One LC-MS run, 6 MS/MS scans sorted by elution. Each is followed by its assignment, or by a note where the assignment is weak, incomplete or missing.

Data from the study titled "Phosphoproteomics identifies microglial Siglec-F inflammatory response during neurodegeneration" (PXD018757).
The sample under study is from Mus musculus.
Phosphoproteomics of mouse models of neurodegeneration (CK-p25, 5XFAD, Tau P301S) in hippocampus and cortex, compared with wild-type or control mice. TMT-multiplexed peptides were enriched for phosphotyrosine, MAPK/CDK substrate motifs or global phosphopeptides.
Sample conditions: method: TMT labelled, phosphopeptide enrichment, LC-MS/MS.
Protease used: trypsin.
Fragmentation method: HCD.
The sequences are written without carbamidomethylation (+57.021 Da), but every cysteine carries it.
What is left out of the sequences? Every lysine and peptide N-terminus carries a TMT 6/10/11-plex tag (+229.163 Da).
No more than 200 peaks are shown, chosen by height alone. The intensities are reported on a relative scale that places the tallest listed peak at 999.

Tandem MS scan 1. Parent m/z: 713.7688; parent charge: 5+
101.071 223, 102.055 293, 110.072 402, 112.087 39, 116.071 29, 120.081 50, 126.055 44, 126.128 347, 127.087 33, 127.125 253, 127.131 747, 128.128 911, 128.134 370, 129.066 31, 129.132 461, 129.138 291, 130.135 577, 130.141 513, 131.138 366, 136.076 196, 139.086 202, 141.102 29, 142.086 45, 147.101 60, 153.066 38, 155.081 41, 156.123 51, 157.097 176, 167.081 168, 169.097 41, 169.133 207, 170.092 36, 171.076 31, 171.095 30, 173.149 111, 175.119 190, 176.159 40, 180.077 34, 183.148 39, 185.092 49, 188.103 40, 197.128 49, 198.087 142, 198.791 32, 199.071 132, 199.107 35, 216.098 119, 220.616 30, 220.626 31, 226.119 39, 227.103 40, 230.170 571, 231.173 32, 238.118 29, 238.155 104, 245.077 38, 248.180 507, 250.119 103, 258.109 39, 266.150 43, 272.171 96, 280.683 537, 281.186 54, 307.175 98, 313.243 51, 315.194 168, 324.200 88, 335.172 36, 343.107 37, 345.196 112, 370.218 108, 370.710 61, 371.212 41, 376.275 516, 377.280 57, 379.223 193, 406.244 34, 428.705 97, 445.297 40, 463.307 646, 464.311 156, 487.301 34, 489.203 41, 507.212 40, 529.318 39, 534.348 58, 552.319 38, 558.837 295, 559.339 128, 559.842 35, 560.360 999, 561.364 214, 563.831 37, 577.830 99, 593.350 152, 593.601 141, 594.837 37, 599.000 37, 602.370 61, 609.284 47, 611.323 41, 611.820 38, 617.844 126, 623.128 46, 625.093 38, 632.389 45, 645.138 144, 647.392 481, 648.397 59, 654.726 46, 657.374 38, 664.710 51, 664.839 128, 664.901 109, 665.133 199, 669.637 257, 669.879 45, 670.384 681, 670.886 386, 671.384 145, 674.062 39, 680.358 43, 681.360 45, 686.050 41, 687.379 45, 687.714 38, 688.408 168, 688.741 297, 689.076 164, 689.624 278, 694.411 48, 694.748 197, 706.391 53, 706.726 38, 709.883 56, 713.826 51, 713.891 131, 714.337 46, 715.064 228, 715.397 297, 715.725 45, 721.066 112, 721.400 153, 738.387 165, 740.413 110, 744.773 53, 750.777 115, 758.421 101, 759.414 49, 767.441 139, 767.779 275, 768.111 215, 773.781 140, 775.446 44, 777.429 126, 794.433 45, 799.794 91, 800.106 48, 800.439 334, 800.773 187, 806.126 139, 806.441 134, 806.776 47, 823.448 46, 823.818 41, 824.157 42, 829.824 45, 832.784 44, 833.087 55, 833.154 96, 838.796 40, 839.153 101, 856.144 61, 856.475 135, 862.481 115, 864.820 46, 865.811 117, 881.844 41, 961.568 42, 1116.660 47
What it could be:
1. DIATEKPGS[Phospho]PVKST[Phospho]PAS[Phospho]PVQSPSK | low
2. DIATEKPGS[Phospho]PVKS[Phospho]TPAS[Phospho]PVQSPSK | very low
3. DIATEKPGS[Phospho]PVKS[Phospho]T[Phospho]PASPVQSPSK | very low
The fragments leave the site open.
Protein match: Beta-adducin (Add2, Q9QYB8)
Peaks accounted for for the leading candidate: 560.360 y3; 128.128 reporter; 127.131 reporter; 670.384 b9-H3PO4++; 463.307 y2; 130.135 reporter; 230.170 intact tag; 280.683 y3++; 376.275 y1; 130.141 reporter; 647.392 y4; 129.132 reporter; 670.886 b9-H3PO4++ 13C; 128.134 reporter; 131.138 reporter; 126.128 reporter; 558.837 b6++; 102.055 E immonium; 129.138 reporter; 127.125 reporter; 101.071 Q immonium; 561.364 y3 13C; 379.223 y5-H2O++; 315.194 y4-H2O++; 464.311 y2 13C; 671.384 b9-H3PO4++ 13C2; 559.339 b6++ 13C; 345.196 b1; 758.421 y5-NH3; 272.171 y3-NH3++; 324.200 y4++; 648.397 y4 13C; 377.280 y1 13C; 281.186 y3++ 13C; 759.414 b5; 1116.660 b6; 775.446 y5; 445.297 y2-H2O; 529.318 b3; 559.842 b6++ 13C2; 231.173 intact tag 13C

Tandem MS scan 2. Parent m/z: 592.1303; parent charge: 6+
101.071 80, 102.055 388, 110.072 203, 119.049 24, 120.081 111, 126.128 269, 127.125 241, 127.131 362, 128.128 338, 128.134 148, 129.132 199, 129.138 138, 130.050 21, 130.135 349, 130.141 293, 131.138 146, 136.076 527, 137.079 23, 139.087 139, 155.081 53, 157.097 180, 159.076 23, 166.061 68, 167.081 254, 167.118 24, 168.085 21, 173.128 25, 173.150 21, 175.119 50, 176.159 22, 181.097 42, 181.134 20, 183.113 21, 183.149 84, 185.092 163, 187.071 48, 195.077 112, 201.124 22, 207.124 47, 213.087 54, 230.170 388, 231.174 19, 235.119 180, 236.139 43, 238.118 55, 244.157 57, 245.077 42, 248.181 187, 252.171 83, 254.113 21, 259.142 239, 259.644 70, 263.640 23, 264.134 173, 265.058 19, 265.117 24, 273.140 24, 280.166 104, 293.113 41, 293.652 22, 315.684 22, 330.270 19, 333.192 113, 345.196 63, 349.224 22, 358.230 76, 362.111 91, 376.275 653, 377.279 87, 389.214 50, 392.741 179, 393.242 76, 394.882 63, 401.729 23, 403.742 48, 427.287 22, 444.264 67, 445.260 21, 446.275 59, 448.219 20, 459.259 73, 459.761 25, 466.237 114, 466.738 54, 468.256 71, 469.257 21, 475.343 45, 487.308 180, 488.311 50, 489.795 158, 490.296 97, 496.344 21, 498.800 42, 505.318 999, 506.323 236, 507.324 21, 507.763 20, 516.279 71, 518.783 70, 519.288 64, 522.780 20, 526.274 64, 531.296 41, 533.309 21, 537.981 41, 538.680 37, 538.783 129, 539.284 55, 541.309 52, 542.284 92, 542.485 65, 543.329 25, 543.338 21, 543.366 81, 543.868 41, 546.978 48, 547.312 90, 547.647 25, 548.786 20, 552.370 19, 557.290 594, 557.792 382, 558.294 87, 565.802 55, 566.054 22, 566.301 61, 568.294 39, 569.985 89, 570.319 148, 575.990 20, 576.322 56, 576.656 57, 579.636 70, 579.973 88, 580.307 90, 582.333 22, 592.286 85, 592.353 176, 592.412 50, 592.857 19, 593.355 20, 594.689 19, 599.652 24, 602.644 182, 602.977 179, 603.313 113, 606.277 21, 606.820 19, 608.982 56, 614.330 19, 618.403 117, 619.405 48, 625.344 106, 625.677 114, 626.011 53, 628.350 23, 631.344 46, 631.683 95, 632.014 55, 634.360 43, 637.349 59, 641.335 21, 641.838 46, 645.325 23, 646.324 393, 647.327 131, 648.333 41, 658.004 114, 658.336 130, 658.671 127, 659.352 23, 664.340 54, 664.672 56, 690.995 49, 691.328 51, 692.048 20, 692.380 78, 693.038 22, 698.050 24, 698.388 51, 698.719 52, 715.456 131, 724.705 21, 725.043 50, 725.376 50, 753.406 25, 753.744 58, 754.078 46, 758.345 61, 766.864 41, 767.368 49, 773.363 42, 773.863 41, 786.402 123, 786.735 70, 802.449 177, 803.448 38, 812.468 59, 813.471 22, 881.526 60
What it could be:
1. DVSDERLS[Phospho]PAKSPSLSPS[Phospho]PPS[Phospho]PIEK | very low
2. DVSDERLS[Phospho]PAKSPSLS[Phospho]PSPPS[Phospho]PIEK | very low
3. DVSDERLS[Phospho]PAKS[Phospho]PSLSPSPPS[Phospho]PIEK | very low
4. DVSDERLS[Phospho]PAKSPS[Phospho]LSPSPPS[Phospho]PIEK | very low
The fragments leave the site open.
Protein match: Microtubule-associated protein 1B (Map1b, P14873)
Peaks accounted for for the leading candidate: 505.318 y2; 376.275 y1; 557.290 b8-H3PO4++; 646.324 b4; 230.170 intact tag; 102.055 E immonium; 557.792 b8-H3PO4++ 13C; 127.131 reporter; 130.135 reporter; 128.128 reporter; 130.141 reporter; 126.128 reporter; 127.125 reporter; 506.323 y2 13C; 129.132 reporter; 487.308 y2-H2O; 392.741 y5-H3PO4++; 489.795 y7-H3PO4++; 128.134 reporter; 131.138 reporter; 129.138 reporter; 715.456 y4; 647.327 b4 13C; 538.783 y7++; 618.403 y3; 466.237 b6++; 490.296 y7-H3PO4++ 13C; 362.111 internal PS[Phospho]P; 580.307 b11+++ 13C2; 579.973 b11+++ 13C; 558.294 b8-H3PO4++ 13C2; 377.279 y1 13C; 358.230 y4++; 393.242 y5-H3PO4++ 13C; 579.636 b11+++; 444.264 b2; 345.196 b1; 881.526 y6-H3PO4; 244.157 y2-H2O++; 539.284 y7++ 13C; 466.738 b6++ 13C; 488.311 y2-H2O 13C; 619.405 y3 13C; 648.333 b4 13C2; 531.296 b3; 349.224 y4-H2O++; 507.324 y2 13C2; 606.277 b8++; 641.335 b10-H3PO4++; 522.780 b7++; 231.174 intact tag 13C

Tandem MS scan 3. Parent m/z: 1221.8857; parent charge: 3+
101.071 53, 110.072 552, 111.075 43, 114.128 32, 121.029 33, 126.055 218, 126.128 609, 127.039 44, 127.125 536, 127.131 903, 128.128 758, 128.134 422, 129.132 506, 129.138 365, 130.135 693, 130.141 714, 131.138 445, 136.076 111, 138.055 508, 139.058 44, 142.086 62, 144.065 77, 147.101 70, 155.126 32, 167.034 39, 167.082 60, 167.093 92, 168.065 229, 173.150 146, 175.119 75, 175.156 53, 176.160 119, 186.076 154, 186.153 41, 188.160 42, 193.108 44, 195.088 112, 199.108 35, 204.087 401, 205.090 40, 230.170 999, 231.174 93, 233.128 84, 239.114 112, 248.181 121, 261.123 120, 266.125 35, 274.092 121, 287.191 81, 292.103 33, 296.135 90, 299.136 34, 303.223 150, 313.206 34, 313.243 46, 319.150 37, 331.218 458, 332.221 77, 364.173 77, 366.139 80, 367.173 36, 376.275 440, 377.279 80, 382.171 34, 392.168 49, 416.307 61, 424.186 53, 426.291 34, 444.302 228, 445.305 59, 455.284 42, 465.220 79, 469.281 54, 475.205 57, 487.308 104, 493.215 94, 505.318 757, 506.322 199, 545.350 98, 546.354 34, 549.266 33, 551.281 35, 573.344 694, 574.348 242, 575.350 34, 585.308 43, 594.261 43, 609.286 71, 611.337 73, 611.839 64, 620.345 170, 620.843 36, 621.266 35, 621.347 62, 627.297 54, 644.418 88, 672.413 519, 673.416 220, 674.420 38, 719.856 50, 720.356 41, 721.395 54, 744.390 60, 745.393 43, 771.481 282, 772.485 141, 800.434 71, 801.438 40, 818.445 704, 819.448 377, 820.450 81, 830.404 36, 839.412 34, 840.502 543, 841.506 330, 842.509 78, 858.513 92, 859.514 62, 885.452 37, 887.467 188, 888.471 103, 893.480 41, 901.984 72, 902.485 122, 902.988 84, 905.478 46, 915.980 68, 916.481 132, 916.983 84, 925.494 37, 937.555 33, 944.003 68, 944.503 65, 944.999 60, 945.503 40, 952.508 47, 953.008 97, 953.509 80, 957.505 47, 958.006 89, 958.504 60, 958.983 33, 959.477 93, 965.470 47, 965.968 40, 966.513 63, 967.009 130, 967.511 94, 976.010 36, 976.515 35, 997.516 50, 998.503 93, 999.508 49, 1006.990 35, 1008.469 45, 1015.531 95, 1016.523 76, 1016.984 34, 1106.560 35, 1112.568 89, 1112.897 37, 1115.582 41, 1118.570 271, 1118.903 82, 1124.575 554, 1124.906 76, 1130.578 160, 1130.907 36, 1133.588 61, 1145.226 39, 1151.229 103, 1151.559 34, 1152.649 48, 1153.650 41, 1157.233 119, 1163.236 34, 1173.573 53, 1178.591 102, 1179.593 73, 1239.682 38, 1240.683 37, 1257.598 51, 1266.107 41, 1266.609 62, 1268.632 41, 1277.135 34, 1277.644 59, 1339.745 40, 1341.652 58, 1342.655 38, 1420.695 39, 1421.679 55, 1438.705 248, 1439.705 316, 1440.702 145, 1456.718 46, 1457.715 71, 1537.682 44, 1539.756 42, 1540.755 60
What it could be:
1. TLEVVSPS[Phospho]QS[Phospho]VTGSAGHTPYYQS[Phospho]PTDEK | low
2. TLEVVSPS[Phospho]QSVT[Phospho]GSAGHTPYYQS[Phospho]PTDEK | very low
3. TLEVVSPSQS[Phospho]VT[Phospho]GSAGHTPYYQS[Phospho]PTDEK | very low
The fragments leave the site open.
Protein match: Microtubule-associated protein 1B (Map1b, P14873)
Peaks accounted for for the leading candidate: 230.170 intact tag; 127.131 reporter; 128.128 reporter; 505.318 y2; 130.141 reporter; 818.445 y5; 573.344 b3; 130.135 reporter; 126.128 reporter; 110.072 H immonium; 840.502 b6-H2O; 127.125 reporter; 672.413 b4; 129.132 reporter; 331.218 b1; 131.138 reporter; 376.275 y1; 128.134 reporter; 819.448 y5 13C; 129.138 reporter; 841.506 b6-H2O 13C; 1439.705 y10-H3PO4 13C; 771.481 b5; 1438.705 y10-H3PO4; 574.348 b3 13C; 444.302 b2; 673.416 b4 13C; 506.322 y2 13C; 887.467 y6-H3PO4; 620.345 y3; 303.223 a1; 1440.702 y10-H3PO4 13C2; 772.485 b5 13C; 261.123 internal PY; 239.114 internal HT; 195.088 internal GH; 136.076 Y immonium; 487.308 y2-H2O; 888.471 y6-H3PO4 13C; 1178.591 y8-H3PO4; 545.350 a3; 1015.531 y7-H3PO4; 231.174 intact tag 13C; 858.513 b6; 167.093 internal GH-CO; 296.135 internal GHT; 644.418 a4; 233.128 internal PY-CO; 820.450 y5 13C2; 377.279 y1 13C; 842.509 b6-H2O 13C2; 332.221 b1 13C; 1179.593 y8-H3PO4 13C; 800.434 y5-H2O; 621.347 y3 13C; 859.514 b6 13C; 416.307 a2; 1540.755 y11-H3PO4 13C; 445.305 b2 13C; 1341.652 y9-H3PO4; 721.395 y4; 101.071 Q immonium; 424.186 internal PYY; 719.856 y10-H3PO4++; 1152.649 b9-H3PO4; 111.075 H immonium 13C; 1539.756 y11-H3PO4; 720.356 y10-H3PO4++ 13C; 1153.650 b9-H3PO4 13C; 801.438 y5-H2O 13C; 1342.655 y9-H3PO4 13C; 674.420 b4 13C2; 367.173 internal AGHT; 266.125 internal AGH; 199.108 internal TP; 546.354 a3 13C; 426.291 b2-H2O; 575.350 b3 13C2; 937.555 b7-H2O

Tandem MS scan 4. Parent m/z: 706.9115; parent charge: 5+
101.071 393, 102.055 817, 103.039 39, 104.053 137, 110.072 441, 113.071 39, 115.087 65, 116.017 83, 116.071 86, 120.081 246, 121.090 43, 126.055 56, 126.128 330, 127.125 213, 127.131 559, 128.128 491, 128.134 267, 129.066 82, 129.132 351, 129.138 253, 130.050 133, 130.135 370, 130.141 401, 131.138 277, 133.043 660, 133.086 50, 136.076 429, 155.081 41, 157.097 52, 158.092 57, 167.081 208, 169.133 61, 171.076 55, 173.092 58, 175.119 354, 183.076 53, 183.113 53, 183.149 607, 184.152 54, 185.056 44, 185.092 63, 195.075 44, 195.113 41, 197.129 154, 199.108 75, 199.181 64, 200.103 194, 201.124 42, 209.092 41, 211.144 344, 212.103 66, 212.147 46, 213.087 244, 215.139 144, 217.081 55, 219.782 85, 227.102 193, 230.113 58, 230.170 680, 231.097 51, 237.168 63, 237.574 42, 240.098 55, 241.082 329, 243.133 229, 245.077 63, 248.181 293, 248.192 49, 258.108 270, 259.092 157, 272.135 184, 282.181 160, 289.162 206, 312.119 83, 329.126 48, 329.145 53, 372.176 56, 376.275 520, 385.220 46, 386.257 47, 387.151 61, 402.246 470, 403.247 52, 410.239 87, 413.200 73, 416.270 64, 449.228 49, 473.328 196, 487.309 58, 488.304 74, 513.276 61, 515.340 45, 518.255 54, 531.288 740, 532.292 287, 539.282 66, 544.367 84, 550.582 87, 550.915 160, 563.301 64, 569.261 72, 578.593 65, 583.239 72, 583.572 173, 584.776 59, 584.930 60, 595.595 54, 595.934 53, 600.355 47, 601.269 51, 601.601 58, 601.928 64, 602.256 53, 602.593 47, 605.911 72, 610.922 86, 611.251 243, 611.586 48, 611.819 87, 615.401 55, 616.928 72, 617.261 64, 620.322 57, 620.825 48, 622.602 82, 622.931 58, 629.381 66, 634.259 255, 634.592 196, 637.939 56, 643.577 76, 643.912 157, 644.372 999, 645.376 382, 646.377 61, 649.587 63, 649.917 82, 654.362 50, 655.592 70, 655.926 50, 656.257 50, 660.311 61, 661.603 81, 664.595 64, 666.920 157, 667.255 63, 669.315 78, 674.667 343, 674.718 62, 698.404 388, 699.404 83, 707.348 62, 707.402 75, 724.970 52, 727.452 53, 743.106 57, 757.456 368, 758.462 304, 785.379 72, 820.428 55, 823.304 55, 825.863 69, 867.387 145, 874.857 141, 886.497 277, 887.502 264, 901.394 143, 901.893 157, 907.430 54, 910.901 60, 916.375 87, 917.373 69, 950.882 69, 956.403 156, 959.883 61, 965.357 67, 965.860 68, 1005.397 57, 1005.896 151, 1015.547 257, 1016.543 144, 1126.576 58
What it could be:
1. SVVNS[Phospho]PHHS[Phospho]TQS[Phospho]DTCPLAQEEILEINR | low
2. SVVNS[Phospho]PHHS[Phospho]TQSDT[Phospho]CPLAQEEILEINR | very low
3. SVVNS[Phospho]PHHST[Phospho]QS[Phospho]DTCPLAQEEILEINR | very low
4. SVVNS[Phospho]PHHST[Phospho]QSDT[Phospho]CPLAQEEILEINR | very low
The fragments leave the site open.
Protein match: Voltage-gated potassium channel KCNC1 (Kcnc1, P15388)
Peaks accounted for for the leading candidate: 644.372 y5; 102.055 E immonium; 531.288 y4; 230.170 intact tag; 133.043 C(cam) immonium; 127.131 reporter; 128.128 reporter; 402.246 y3; 110.072 H immonium; 130.141 reporter; 101.071 Q immonium; 698.404 b5-H3PO4; 645.376 y5 13C; 130.135 reporter; 757.456 y6; 175.119 y1; 129.132 reporter; 126.128 reporter; 758.462 y6 13C; 532.292 y4 13C; 131.138 reporter; 886.497 y7; 128.134 reporter; 887.502 y7 13C; 1015.547 y8; 129.138 reporter; 127.125 reporter; 289.162 y2; 272.135 y2-NH3; 282.181 internal PLA; 1016.543 y8 13C; 410.239 internal PLAQ; 699.404 b5-H3PO4 13C; 669.315 b10-H3PO4++; 965.860 b14-NH3++ 13C; 965.357 b14-NH3++; 539.282 internal PLAQE; 629.381 b4; 416.270 b2; 563.301 y9-H2O++; 646.377 y5 13C2; 513.276 y4-H2O; 387.151 internal QEE; 1126.576 y9-NH3; 158.092 y1-NH3; 372.176 internal PHH; 329.145 internal AQE; 403.247 y3 13C; 385.220 y3-NH3; 515.340 b3

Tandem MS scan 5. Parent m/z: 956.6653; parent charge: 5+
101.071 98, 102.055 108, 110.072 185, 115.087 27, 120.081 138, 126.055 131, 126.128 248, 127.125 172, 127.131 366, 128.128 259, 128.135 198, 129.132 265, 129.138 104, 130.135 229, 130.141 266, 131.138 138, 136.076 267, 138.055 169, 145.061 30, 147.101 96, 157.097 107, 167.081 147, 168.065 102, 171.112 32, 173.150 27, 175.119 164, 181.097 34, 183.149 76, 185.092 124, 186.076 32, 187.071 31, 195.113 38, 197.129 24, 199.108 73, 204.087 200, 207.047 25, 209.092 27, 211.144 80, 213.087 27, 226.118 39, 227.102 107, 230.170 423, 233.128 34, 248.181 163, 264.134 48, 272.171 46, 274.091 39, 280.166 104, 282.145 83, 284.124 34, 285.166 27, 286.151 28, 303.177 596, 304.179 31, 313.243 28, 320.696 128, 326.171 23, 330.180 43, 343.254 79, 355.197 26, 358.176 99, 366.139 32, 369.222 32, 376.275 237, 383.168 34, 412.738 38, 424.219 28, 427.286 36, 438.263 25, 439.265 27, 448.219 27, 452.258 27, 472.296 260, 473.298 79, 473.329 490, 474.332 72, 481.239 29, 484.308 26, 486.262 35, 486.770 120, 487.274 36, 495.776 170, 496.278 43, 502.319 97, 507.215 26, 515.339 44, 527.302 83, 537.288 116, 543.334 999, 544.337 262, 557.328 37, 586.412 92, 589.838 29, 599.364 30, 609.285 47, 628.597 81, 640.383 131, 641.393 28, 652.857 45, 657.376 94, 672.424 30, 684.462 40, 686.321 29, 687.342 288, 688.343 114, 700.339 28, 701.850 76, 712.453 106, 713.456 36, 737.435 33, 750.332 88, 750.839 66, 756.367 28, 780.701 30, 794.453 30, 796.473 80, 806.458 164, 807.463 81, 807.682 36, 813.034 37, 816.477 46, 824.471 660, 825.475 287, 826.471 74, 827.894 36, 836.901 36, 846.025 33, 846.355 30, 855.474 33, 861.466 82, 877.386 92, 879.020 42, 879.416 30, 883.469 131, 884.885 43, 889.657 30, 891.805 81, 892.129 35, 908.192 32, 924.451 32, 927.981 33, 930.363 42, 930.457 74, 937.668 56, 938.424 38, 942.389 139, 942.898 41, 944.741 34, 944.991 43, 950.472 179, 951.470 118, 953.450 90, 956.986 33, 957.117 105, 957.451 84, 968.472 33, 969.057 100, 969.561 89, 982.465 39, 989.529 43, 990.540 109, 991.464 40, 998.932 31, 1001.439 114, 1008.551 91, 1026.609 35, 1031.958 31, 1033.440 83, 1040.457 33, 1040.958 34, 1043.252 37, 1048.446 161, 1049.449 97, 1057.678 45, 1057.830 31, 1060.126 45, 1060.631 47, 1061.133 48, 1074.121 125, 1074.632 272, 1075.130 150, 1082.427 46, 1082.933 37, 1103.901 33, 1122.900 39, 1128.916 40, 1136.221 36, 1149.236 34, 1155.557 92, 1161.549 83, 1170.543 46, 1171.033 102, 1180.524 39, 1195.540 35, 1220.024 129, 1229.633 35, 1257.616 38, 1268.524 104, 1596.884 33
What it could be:
1. LEAPPSPSLGSGLGSKPLPPYPT[Phospho]EPSSPERS[Phospho]PPS[Phospho]PATDQR | low
2. LEAPPSPSLGSGLGSKPLPPY[Phospho]PTEPSSPERS[Phospho]PPS[Phospho]PATDQR | very low
The fragments leave the site open.
Peaks accounted for for the leading candidate: 543.334 b3; 824.471 b6; 303.177 y2; 230.170 intact tag; 127.131 reporter; 687.342 y6; 825.475 b6 13C; 1074.632 b18++ 13C; 136.076 Y immonium; 130.141 reporter; 129.132 reporter; 544.337 b3 13C; 472.296 b2; 128.128 reporter; 126.128 reporter; 130.135 reporter; 128.135 reporter; 950.472 y9-H3PO4; 127.125 reporter; 175.119 y1; 806.458 b6-H2O; 1048.446 y9; 1075.130 b18++ 13C2; 131.138 reporter; 640.383 b4; 1074.121 b18++; 951.470 y9-H3PO4 13C; 688.343 y6 13C; 990.540 b8-H2O; 102.055 E immonium; 129.138 reporter; 969.057 b16++; 358.176 internal PPY; 101.071 Q immonium; 1049.449 y9 13C; 502.319 internal GSK; 1008.551 b8; 969.561 b16++ 13C; 750.332 y13-H3PO4++; 282.145 internal PPS; 807.463 b6-H2O 13C; 796.473 a6; 473.298 b2 13C; 343.254 b1; 826.471 b6 13C2; 750.839 y13-H3PO4++ 13C; 264.134 internal PPS-H2O; 515.339 a3; 737.435 b5; 304.179 y2 13C; 756.367 y7-H3PO4; 286.151 y2-NH3; 641.393 b4 13C; 285.166 y2-H2O; 484.308 internal GSK-H2O; 355.197 internal PSLG

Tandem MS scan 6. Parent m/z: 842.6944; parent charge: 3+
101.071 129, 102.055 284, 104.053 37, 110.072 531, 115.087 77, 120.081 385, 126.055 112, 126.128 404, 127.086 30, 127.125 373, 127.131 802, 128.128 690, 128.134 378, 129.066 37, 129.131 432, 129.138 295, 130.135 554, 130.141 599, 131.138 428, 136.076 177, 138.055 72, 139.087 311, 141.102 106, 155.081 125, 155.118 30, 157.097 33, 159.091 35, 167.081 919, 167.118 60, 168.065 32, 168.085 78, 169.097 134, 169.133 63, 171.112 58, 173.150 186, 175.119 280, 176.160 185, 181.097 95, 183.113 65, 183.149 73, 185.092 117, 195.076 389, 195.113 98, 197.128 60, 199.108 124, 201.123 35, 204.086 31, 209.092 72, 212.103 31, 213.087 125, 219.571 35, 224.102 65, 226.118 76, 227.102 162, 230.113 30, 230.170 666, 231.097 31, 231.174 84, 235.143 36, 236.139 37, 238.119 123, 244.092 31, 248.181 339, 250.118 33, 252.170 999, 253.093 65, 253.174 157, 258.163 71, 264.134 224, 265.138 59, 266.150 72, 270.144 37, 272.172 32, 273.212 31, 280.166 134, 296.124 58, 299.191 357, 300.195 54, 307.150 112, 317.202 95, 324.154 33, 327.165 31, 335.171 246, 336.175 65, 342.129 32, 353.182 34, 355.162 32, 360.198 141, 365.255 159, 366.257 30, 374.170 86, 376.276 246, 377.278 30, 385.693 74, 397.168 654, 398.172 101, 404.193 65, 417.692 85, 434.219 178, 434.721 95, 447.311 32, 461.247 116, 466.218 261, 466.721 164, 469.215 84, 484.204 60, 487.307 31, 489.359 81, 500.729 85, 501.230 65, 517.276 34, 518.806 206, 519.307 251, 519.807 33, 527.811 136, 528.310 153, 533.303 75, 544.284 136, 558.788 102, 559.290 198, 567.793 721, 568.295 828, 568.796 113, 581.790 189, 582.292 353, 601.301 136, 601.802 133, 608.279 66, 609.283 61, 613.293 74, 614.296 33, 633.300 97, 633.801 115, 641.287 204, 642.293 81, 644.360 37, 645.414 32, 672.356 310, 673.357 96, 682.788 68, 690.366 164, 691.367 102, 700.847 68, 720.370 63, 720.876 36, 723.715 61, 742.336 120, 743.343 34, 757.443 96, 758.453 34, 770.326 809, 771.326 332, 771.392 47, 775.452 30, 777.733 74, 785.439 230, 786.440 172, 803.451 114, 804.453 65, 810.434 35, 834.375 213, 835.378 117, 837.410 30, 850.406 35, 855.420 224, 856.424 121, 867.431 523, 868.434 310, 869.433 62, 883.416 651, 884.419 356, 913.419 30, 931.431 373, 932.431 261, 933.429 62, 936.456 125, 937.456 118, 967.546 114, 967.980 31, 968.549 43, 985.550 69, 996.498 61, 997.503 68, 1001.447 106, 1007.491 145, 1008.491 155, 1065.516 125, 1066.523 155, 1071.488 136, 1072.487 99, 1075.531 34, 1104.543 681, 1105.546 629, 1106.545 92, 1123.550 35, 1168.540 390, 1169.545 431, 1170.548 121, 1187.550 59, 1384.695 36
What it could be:
1. S[Phospho]PFEIIS[Phospho]PPAS[Phospho]PPEM[Oxidation]TGQR | high
Elemental formula: C98[13C]4H164N24[15N]O41P3S | Theoretical neutral mass: 2525.0555 Da | Intensity explained: 50% | Protein match: Microtubule-associated protein 1A (Map1a, Q9QYR6) | Stretches of unproven order: P2-F3, S7-S11, P13-E14, G17-Q18
Peaks accounted for: 770.326 b4; 127.131 reporter; 128.128 reporter; 230.170 intact tag; 397.168 b1; 883.416 b5; 130.141 reporter; 130.135 reporter; 867.431 y8-CH4SO; 129.131 reporter; 1169.545 y11-H3PO4 13C; 131.138 reporter; 126.128 reporter; 1168.540 y11-H3PO4; 120.081 F immonium; 128.134 reporter; 127.125 reporter; 931.431 y8; 884.419 b5 13C; 771.326 b4 13C; 868.434 y8-CH4SO 13C; 672.356 b4-H3PO4; 129.138 reporter; 102.055 E immonium; 175.119 y1; 932.431 y8 13C; 466.218 y8++; 785.439 b5-H3PO4; 855.420 a5; 834.375 y7; 641.287 b3; 434.219 y8-CH4SO++; 786.440 b5-H3PO4 13C; 466.721 y8++ 13C; 1066.523 b7-H3PO4 13C; 360.198 y3; 544.284 y5-CH4SO; 1071.488 y10-H3PO4; 101.071 Q immonium; 1065.516 b7-H3PO4; 1170.548 y11-H3PO4 13C2; 856.424 a5 13C; 742.336 a4; 835.378 y7 13C; 461.247 y4; 633.801 y12-H3PO4++ 13C; 398.172 b1 13C; 1072.487 y10-H3PO4 13C; 633.300 y12-H3PO4++; 673.357 b4-H3PO4 13C; 434.721 y8-CH4SO++ 13C; 374.170 internal PFE; 500.729 y9-H3PO4++; 417.692 y7++; 231.174 intact tag 13C; 642.293 b3 13C; 385.693 y7-CH4SO++; 613.293 a3; 266.150 internal PPA; 997.503 b6 13C; 608.279 y5; 501.230 y9-H3PO4++ 13C; 933.429 y8 13C2; 869.433 y8-CH4SO 13C2; 996.498 b6; 104.053 M immonium; 743.343 a4 13C; 614.296 a3 13C; 324.154 internal PPE; 913.419 y8-H2O